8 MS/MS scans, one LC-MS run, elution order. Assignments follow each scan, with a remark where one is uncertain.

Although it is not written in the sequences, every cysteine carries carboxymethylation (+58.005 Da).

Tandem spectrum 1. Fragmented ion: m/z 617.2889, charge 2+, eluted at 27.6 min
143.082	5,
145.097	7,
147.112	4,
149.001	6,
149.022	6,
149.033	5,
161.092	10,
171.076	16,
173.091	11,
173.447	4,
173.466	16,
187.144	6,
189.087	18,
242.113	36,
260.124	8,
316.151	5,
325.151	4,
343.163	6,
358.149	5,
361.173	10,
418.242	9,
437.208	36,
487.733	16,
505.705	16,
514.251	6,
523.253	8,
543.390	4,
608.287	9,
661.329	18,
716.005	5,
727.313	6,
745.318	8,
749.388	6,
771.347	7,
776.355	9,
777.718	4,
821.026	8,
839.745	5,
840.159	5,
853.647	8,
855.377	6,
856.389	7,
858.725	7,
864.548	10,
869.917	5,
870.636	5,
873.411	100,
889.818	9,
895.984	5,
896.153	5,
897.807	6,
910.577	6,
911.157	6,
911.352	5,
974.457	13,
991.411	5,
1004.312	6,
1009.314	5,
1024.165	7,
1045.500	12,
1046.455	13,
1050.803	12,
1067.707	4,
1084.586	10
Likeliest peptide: STATPDQDRDK, firm, 99%
Bond coverage: 7 of 10
Measured neutral mass: 1232.563 Da
Cleavage: one end was not made by the enzyme
Fragment annotation: int. TA-CO (145.097), y1+ (147.112), a2+ (161.092), b2-H2O+ (171.076), int. TA (173.091), b2+ (189.087), b3-H2O+ (242.113), b3+ (260.124), b4-H2O+ (343.163), b4+ (361.173), y3+ (418.242), y7++ (437.208), y8++ (487.733), y9-H2O++ (514.251), y9++ (523.253), precursor-H2O++ (608.287), y5+ (661.329), y6+ (776.355), y7-NH3+ (856.389), y7+ (873.411), y8+ (974.457), y9+ (1045.500)

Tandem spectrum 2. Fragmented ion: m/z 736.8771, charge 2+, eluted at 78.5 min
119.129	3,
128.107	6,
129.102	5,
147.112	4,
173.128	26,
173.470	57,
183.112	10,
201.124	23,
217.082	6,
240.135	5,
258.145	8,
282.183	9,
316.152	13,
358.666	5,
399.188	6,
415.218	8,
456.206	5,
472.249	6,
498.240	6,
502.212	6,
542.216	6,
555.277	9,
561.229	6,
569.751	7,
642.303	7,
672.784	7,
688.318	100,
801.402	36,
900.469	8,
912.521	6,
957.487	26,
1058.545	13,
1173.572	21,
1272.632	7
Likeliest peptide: VTVDTGVIPAS(+27.99)EEK, good, 85%; else something else, speculative, 15%
Bond coverage: 8 of 13
Measured neutral mass: 1471.740 Da
Fragment annotation: y1-H2O+ (129.102), y1+ (147.112), a2+ (173.128), b2-H2O+ (183.112), b2+ (201.124), int. DT (217.082), y2-H2O+ (258.145), b3-H2O+ (282.183), int. TVD (316.152), b4+ (415.218), y4-H2O+ (502.212), b6-H2O+ (555.277), y6+ (688.318), y7+ (801.402), y8+ (900.469), y9+ (957.487), y10+ (1058.545), y11+ (1173.572), y12+ (1272.632)

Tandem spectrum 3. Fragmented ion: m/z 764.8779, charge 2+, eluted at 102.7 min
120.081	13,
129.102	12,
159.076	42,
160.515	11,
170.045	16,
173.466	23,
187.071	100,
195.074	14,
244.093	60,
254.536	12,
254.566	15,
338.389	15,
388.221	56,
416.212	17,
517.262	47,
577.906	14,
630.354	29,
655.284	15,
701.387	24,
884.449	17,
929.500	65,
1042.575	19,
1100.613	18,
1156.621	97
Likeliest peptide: DAGEGGLS(+27.99)LAIEGPSK, good, 90%
Bond coverage: 9 of 15
Measured neutral mass: 1527.741 Da
Fragment annotation: y1-H2O+ (129.102), a2+ (159.076), b2+ (187.071), b3+ (244.093), y4+ (388.221), y5+ (517.262), y6+ (630.354), y7+ (701.387), y9+ (929.500), y10+ (1042.575), y12+ (1156.621)

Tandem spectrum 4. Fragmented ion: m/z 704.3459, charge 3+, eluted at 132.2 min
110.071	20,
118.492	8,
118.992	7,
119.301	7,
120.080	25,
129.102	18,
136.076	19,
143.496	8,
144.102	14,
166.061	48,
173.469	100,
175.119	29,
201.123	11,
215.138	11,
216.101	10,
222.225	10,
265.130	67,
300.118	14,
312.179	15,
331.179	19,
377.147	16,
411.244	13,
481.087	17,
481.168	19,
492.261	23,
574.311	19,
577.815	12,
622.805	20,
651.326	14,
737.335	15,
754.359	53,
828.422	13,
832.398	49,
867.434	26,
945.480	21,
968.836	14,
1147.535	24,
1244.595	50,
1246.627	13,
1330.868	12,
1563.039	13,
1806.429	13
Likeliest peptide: (+27.99)-HVINFDLPSDIEEYVHR, good, 85%; else something else, speculative, 15%
Bond coverage: 12 of 16
Measured neutral mass: 2110.016 Da
Fragment annotation: imm(H) (110.071), imm(F) (120.080), imm(Y) (136.076), b1+ (166.061), y1+ (175.119), b2+ (265.130), int. PSD (300.118), y2+ (312.179), int. NFD (377.147), y3+ (411.244), b4+ (492.261), y4+ (574.311), y10++ (622.805), b6-NH3+ (737.335), b6+ (754.359), y6+ (832.398), b7+ (867.434), y7+ (945.480), y9+ (1147.535), y10+ (1244.595)

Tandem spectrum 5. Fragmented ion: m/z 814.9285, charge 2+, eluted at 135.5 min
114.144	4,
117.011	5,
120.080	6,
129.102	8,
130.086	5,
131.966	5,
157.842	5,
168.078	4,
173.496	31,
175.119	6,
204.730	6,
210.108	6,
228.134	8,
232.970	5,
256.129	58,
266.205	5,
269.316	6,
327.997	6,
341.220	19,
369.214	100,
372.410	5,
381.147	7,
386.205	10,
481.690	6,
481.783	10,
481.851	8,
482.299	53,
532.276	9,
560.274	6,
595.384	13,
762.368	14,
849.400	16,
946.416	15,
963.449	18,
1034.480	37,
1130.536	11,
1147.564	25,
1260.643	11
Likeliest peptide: (+27.99)-NLLLLANSTEEQQK, good, 90%
Bond coverage: 8 of 13
Measured neutral mass: 1627.842 Da
Fragment annotation: y1-H2O+ (129.102), y1-NH3+ (130.086), a2+ (228.134), b2+ (256.129), a3+ (341.220), b3+ (369.214), y3-NH3+ (386.205), b4+ (482.299), y4+ (532.276), b5+ (595.384), y6+ (762.368), y7+ (849.400), y8-NH3+ (946.416), y8+ (963.449), y9+ (1034.480), y10-NH3+ (1130.536), y10+ (1147.564), y11+ (1260.643)

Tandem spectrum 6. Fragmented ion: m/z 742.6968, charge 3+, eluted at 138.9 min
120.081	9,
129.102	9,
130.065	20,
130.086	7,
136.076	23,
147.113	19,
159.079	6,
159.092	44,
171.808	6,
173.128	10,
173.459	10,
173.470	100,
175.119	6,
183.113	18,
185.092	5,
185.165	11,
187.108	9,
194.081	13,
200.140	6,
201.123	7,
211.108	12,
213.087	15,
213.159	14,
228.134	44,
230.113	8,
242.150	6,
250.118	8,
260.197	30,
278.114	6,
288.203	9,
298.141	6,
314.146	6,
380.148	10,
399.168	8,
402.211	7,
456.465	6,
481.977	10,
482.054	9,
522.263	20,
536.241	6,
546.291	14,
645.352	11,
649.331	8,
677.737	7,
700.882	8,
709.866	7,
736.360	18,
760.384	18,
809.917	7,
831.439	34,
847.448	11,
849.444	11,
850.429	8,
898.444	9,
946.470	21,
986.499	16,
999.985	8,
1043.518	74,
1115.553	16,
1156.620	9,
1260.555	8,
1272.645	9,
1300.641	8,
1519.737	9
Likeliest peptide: LNYDTVTFDGLHISLCDLK via the M+1 peak, firm, 98%
Bond coverage: 12 of 18
Measured neutral mass: 2225.069 Da (M+1 peak)
Fragment annotation: imm(F) (120.081), y1-H2O+ (129.102), y1-NH3+ (130.086), imm(Y) (136.076), y1+ (147.113), a2+ (200.140), b2-NH3+ (211.108), b2+ (228.134), y2+ (260.197), int. YDT (380.148), y4+ (536.241), y5+ (649.331), y12++ (709.866), y6+ (736.360), y13++ (760.384), y14++ (809.917), y7-H2O+ (831.439), y7+ (849.444), y8+ (986.499), y10+ (1156.620), y13+ (1519.737)

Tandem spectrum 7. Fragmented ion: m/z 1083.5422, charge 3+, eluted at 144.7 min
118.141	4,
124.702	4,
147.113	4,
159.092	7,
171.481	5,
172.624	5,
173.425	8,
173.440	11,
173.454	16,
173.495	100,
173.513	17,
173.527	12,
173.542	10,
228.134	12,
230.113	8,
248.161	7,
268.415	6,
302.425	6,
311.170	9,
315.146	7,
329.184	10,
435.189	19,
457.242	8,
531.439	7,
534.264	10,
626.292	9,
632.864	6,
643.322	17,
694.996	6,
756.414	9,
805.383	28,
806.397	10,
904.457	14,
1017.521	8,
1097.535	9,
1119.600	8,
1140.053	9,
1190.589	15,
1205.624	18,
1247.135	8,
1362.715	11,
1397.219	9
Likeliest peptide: INTQWLLTS(+27.99)GTTEANAWKSTLVGHDTFTK, speculative, 15%; else INTQWLLTSGTT(+27.99)EANAWKSTLVGHDTFTK, speculative, 5%; else INTQWLLTSGTTEANAWK(+27.99)STLVGHDTFTK, speculative, 5%; else something else, fair, 75%
Measured neutral mass: 3247.605 Da
Fragment annotation, taking the likeliest candidate: y1+ (147.113), imm(W) (159.092), b2+ (228.134), y2+ (248.161), b3-H2O+ (311.170), b3+ (329.184), b4+ (457.242), b5-NH3+ (626.292), b5+ (643.322), b6+ (756.414), y7+ (805.383), y8+ (904.457), y21++ (1140.053), y22++ (1190.589), y11+ (1205.624), y23++ (1247.135)

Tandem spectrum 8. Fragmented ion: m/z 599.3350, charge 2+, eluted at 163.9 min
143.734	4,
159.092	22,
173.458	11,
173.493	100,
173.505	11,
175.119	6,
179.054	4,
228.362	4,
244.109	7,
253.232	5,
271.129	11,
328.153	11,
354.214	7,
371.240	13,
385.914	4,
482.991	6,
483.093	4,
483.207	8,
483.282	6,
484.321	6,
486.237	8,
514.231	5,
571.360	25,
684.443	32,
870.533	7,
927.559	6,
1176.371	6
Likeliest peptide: (+27.99)-LEGWLSLPVR, good, 90%
Bond coverage: 7 of 9
Measured neutral mass: 1196.655 Da
Fragment annotation: imm(W) (159.092), y1+ (175.119), int. GW (244.109), b2+ (271.129), b3+ (328.153), y3-NH3+ (354.214), y3+ (371.240), y4+ (484.321), a4+ (486.237), b4+ (514.231), y5+ (571.360), y6+ (684.443), y7+ (870.533), y8+ (927.559)

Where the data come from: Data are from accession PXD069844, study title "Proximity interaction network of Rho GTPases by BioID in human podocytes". The sample derives from Homo sapiens. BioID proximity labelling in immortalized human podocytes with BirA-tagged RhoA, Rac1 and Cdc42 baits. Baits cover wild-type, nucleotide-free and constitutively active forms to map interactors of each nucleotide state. The sample: material: immortalized podocytes, streptavidin pulldown. Proteolysis: trypsin. Mass spectrometer used: Orbitrap Fusion.